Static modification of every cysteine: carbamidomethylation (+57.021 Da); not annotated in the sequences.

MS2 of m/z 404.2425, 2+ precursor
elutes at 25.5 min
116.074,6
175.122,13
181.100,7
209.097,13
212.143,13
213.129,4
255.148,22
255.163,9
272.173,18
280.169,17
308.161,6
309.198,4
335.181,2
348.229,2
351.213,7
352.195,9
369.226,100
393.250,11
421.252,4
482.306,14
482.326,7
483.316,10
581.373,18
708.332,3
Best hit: EPVLPPR [0.99]
Mods: none
Elemental formula: C37H62N10O10
Backbone bonds with an ion: 5 of 6
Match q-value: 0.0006
From protein: NADH dehydrogenase [ubiquinone] 1 beta subcomplex subunit 6 (Ndufb6, Q3UIU2)
Organism: Mus musculus
Order not shown by the fragments: E1-P2
Peak identities:
  175.122 y1
  255.148 y2-NH3
  272.173 y2
  308.161 b3-H2O
  351.213 y3-H2O
  352.195 y3-NH3
  369.226 y3
  421.252 b4-H2O
  482.306 y4
  581.373 y5

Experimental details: The sample originates from Mus musculus. Conditions of this sample: run type: fraction series; material: cardiac mitochondria; extract: SDS-PAGE in-gel tryptic digest. The digesting enzyme was trypsin. Acquisition was done on TripleTOF 5600.